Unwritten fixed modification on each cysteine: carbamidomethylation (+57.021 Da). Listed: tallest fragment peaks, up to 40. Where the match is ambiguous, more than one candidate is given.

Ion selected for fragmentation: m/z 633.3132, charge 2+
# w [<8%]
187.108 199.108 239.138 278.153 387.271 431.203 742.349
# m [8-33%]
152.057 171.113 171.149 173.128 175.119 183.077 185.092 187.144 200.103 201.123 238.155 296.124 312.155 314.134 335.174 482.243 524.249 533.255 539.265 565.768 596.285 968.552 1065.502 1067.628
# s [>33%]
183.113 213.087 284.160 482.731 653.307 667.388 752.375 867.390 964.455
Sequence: VTTPDVGGGFGMK
Estimated confidence: 0.99
PTMs: none | Intensity explained: 74% | Backbone bonds with an ion: 9 of 12 | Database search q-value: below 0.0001 | Protein's organism: Ruegeria pomeroyi | Measured neutral mass: 1264.612 Da
Assignments: int TP-CO at 171.113, a2+ at 173.128, b2-H2O+ at 183.113, int PD-CO at 185.092, int TP at 199.108, b2+ at 201.123, int PD at 213.087, y2+ at 278.153, b3-H2O+ at 284.160, int TPD-H2O at 296.124, int PDV at 312.155, int TPD at 314.134, y3+ at 335.174, y4+ at 482.243, y10++ at 482.731, y11-H2O++ at 524.249, y11++ at 533.255, y5+ at 539.265, y6+ at 596.285, y7+ at 653.307, y8+ at 752.375, y10+ at 964.455, y11+ at 1065.502

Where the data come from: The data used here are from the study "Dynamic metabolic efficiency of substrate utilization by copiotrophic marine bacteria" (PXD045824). The study's record names Alteromonas macleodii and Ruegeria pomeroyi DSS-3. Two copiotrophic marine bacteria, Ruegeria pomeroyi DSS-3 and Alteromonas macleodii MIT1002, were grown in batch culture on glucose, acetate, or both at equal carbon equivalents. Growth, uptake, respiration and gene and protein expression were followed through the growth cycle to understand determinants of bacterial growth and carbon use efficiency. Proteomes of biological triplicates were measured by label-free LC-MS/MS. Conditions of this sample: strain: DSS-3; material: cells; medium: glucose + acetate. Digest: trypsin. The mass spectrometer was Orbitrap Fusion.